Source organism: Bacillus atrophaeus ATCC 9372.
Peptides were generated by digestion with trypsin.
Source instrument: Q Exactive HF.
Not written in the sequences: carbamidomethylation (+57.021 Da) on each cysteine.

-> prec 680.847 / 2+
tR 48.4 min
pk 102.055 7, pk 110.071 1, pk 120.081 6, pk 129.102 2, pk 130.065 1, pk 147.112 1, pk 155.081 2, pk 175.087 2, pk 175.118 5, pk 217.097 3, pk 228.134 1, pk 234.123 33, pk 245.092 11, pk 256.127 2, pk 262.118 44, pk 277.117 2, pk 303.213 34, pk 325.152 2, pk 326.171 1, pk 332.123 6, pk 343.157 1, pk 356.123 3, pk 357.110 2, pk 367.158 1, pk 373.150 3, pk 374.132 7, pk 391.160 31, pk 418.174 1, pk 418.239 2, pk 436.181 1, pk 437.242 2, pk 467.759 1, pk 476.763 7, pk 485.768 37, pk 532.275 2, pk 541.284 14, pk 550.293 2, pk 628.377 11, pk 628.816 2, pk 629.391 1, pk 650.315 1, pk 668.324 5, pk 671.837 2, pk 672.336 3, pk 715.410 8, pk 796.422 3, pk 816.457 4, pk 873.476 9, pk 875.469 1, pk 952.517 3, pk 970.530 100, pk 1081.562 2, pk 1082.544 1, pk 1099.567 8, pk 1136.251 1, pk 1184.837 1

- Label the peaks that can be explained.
  y9 970.530 | b2 262.118 | y9^2 485.768 | y2 303.213 | a2 234.123 | b3 391.160 | y10-18^2 541.284 | y5 628.377 | b2-17 245.092 | y8 873.476 | y10 1099.567 | y6 715.410 | b3-17 374.132 | Imm-E 102.055 | y9-18^2 476.763 | Imm-F 120.081 | y1 175.118 | y7 816.457 | p-17^2 672.336 | b3-18 373.150 | y9-18 952.517 | y10^2 550.293 | internal-FE 277.117 | y8^2 437.242 | y3 418.239 | internal-PGT 256.127 | internal-PG 155.081 | p-18^2 671.837 | y10-18 1081.562 | y10-17 1082.544 | internal-PLD 326.171

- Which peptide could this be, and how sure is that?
  NFEPGTSPLDKR [99%]

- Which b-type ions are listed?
  b2 and b3.

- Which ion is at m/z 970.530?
  m/z 970.530 represents y9, namely the last 9 residues (PGTSPLDKR), charge 1+.

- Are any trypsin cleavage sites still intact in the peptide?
  1 left uncut: after K11.